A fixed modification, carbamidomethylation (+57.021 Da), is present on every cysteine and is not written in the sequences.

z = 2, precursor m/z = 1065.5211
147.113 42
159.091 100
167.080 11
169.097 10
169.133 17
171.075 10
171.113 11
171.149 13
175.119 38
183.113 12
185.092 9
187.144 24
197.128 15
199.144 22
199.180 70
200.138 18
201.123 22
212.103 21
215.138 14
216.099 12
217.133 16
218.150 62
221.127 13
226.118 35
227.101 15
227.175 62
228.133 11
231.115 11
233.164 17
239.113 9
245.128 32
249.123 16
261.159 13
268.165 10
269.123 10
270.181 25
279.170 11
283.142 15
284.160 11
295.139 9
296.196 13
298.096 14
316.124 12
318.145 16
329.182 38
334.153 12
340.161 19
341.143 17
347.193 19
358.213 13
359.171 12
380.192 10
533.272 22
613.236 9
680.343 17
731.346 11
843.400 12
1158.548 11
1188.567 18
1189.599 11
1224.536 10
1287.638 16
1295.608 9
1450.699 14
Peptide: ILFTSLCHTDVYFWEAK
P(correct): 99%
Mods: only the fixed ones
Elemental formula: C101H144N22O27S
Theoretical neutral mass: 2129.0292 Da
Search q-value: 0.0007
Order taken from the database: F3-C7, T9-D10
Labelled peaks:
y1: 147.113
y2: 218.150
y3: 347.193
y4: 533.272
y5: 680.343
y6: 843.400
y9: 1158.548
y10: 1295.608
b2: 227.175
b10: 1188.567
b11: 1287.638
b12: 1450.699
y2-H2O: 200.138
y2-NH3: 201.123
y3-H2O: 329.182
a2: 199.180
internal FT-CO: 221.127
internal FT-H2O: 231.115
internal LF-CO: 233.164
internal HT: 239.113
internal FT: 249.123
internal LF: 261.159
internal CH: 298.096
internal FW: 334.153
immonium W: 159.091

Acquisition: Enzyme used for proteolysis: trypsin. MS/MS fragmentation: HCD.